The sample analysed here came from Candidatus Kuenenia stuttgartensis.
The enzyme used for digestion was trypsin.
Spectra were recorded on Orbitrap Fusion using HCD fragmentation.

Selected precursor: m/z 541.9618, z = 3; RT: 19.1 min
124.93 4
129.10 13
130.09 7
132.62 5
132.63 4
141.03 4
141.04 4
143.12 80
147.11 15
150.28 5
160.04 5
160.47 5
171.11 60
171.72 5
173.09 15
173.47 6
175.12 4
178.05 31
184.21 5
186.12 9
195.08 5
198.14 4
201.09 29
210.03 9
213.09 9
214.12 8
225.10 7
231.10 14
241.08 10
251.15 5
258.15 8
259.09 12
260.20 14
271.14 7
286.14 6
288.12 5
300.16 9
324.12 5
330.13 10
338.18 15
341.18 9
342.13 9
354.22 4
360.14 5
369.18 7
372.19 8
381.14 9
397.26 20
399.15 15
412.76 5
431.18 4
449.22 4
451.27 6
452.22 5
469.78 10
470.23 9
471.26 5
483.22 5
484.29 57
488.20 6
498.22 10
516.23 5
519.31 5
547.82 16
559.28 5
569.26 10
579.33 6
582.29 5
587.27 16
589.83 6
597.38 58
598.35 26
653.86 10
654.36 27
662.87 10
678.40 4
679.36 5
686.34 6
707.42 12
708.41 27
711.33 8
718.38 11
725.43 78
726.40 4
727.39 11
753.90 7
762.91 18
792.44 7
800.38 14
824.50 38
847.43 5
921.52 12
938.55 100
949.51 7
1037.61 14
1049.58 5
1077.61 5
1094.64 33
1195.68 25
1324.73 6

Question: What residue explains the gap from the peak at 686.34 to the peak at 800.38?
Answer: Observed 114.04, residue mass 114.04, matched to asparagine (N).

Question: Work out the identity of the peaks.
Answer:
y(1) +K: 147.11
y(2) +I: 260.20
y(3) +H: 397.26
y(4) +S: 484.29
y(5) +I: 597.38
y(6) +Q: 725.43
y(7) +V: 824.50
y(7)^2+: 412.76
y(8) +N: 938.55
y(8)^2+: 469.78
y(9) +V: 1037.61
y(9)^2+: 519.31
y(10) +G: 1094.64
y(10)^2+: 547.82
y(11) +T: 1195.68
y(11)^2+: 598.35
y(12) +E: 1324.73
y(12)^2+: 662.87
y(13)^2+ +E: 727.39
y(14)^2+ +A: 762.91
b(2) +VA: 171.11
b(3) +E: 300.16
b(6) +ETG: 587.27
b(7) +V: 686.34
b(8) +N: 800.38
y(1)-H2O: 129.10
y(1)-NH3: 130.09
y(6)-H2O: 707.42
y(6)-NH3: 708.41
y(6)-H2O^2+: 354.22
y(8)-NH3: 921.52
y(10)-NH3: 1077.61
y(11)-NH3^2+: 589.83
y(12)-H2O^2+: 653.86
y(12)-NH3^2+: 654.36
y(13)-H2O^2+: 718.38
y(14)-H2O^2+: 753.90
b(6)-H2O: 569.26
a(2): 143.12
a(6): 559.28
AE-CO internal: 173.09
VN-CO internal: 186.12
AE internal: 201.09
ET-H2O internal: 213.09
VN internal: 214.12
SH internal: 225.10
ET internal: 231.10
EE-H2O internal: 241.08
HI internal: 251.15
TGV internal: 258.15
EE internal: 259.09
GVN internal: 271.14
ETG internal: 288.12
AEE internal: 330.13
ISH internal: 338.18
EET-H2O internal: 342.13
EET internal: 360.14
TGVN internal: 372.19
AEET internal: 431.18
ISHI internal: 451.27

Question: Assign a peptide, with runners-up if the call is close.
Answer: VAEETGVNVQISHIK [0.99]

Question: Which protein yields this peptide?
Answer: Silmilar to D-aminoacylase (dan, A0A2C9CA15, Kuenenia stuttgartiensis), residues 234 to 248.